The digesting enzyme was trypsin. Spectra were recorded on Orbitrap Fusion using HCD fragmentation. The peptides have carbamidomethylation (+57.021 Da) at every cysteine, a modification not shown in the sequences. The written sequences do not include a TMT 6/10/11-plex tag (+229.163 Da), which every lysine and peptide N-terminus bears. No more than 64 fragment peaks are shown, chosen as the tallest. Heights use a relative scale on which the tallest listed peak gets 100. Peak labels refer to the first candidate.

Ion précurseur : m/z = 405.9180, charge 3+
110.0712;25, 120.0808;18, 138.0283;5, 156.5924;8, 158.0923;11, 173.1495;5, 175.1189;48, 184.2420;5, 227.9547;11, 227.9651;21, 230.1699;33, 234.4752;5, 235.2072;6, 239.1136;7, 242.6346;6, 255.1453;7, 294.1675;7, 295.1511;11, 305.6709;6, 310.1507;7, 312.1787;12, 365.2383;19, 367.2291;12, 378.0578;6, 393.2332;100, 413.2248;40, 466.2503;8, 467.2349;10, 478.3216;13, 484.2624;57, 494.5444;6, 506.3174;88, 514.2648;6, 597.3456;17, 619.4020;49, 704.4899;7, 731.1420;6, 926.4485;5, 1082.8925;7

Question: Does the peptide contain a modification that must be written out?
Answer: No modifications to list.

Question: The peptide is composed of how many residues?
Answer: A total of 8 residues.

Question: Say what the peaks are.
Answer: 110.0712 is imm. H, 156.5924 is y2^2, 158.0923 is y1-17, 175.1189 is y1, 230.1699 is cleaved tag, 239.1136 is TH internal, 242.6346 is y4^2, 294.1675 is y2-18, 295.1511 is y2-17, 310.1507 is ATH internal, 312.1787 is y2, 365.2383 is a1, 393.2332 is b1, 413.2248 is y3, 466.2503 is y4-18, 467.2349 is y4-17, 478.3216 is a2, 484.2624 is y4, 506.3174 is b2, 597.3456 is y5, 619.4020 is b3

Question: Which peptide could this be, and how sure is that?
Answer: YLLLATHR, 0.99

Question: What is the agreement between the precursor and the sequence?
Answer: The calculated m/z equals 405.9186; accordingly, the error equals -1.4 ppm.